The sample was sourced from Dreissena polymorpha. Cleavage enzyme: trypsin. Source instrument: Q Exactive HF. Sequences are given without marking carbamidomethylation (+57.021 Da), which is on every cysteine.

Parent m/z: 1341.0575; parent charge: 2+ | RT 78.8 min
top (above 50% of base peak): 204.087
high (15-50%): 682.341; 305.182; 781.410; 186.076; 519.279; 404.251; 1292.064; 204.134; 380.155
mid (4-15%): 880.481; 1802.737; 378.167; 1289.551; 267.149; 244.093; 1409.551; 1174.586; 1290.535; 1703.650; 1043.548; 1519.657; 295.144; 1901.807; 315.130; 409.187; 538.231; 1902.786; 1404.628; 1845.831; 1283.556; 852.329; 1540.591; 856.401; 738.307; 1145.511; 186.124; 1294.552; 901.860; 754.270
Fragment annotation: y2 at 204.134; y3 at 305.182; y4 at 404.251; y5 at 519.279; y6 at 682.341; y7 at 781.410; y8 at 880.481; y9 at 1043.548; y10 at 1174.586; y12 at 1404.628; y13 at 1519.657; b2 at 295.144; b3 at 409.187; b4 at 538.231; b6 at 738.307; b12^2 at 754.270; y2-H2O at 186.124; y16-H3PO4 at 1845.831; b12-H3PO4 at 1409.551; b13-H3PO4 at 1540.591; b14-H3PO4 at 1703.650; b14-H3PO4^2 at 852.329; b15-H3PO4 at 1802.737; b15-H3PO4^2 at 901.860; b16-H3PO4 at 1901.807; a2 at 267.149; prec-H3PO4^2 at 1292.064; int NE at 244.093; int NEA at 315.130; int VYD at 378.167
Putative peptide: FFNEAEES[Phospho]KDDDMYVVYDVTGK - 95%
Modified residues: phosphorylation on S8; Theoretical neutral mass: 2680.0928 Da; Explained intensity: 68%; Backbone bonds with an ion: 15 of 21; Protein match: Alpha-2-macroglobulin (DPMN_107739, A0A9D4K7I7); Neutral mass: 2680.100 Da